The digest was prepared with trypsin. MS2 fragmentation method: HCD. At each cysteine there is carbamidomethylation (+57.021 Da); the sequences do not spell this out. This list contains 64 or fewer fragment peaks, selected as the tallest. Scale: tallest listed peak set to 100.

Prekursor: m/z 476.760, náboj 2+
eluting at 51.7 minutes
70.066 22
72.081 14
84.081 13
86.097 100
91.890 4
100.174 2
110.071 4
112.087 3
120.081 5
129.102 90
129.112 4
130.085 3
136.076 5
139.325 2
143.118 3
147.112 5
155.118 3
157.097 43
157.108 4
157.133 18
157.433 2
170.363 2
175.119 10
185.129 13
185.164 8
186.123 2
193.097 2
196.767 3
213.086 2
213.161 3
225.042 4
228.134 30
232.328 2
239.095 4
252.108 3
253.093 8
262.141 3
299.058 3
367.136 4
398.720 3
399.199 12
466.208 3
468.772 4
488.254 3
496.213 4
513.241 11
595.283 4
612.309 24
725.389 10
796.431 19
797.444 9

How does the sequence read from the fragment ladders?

With m/z 476.760 and charge 2+, the precursor has a neutral mass of 951.505 Da.

The y ladder begins at 19.018 (water plus a proton) and is read from the C-terminus:
y1 147.112: +128.094 = K
y2 262.141: +115.029 = D
y3 399.199: +137.058 = H
y4 513.241: +114.042 = N
y5 612.309: +99.068 = V
y6 725.389: +113.080 = L/I
y7 796.431: +71.042 = A
From the last y ion to the intact peptide (MH+): 156.08 = a gap that could be R, or G + V

b series, reading in from the N-terminus, initial value a proton (1.007):
b 157.097: +156.090 = a gap that could be R, or G + V
b 228.134: +71.037 = A

These singly charged ions give only part of the sequence: {156.090}ALVNHDK. Leu and Ile weigh the same, so both are written L.

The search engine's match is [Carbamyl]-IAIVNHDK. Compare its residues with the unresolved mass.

[Carbamyl]-I weighs 156.090, for the gap of 156.090.
The peptide's calculated mass is 951.514 Da.

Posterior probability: 90%
Annotation: 86.097: Imm-L/I; 129.102: a1; 157.097: b1; 228.134: b2; 612.309: y5; 796.431: y7; 157.133: int AI-CO; 72.081: Imm-V; 84.081: Imm-K-NH3; 185.129: int AI; 399.199: y3; 513.241: y4; 725.389: y6; 253.093: int HD; 185.164: int IV-CO; 147.112: y1; 496.213: y4-NH3; 110.071: Imm-H; 367.136: int NHD; 595.283: y5-NH3; 398.720: y7 2+; 252.108: int NH; 130.085: y1-NH3; 262.141: y2; 213.161: int IV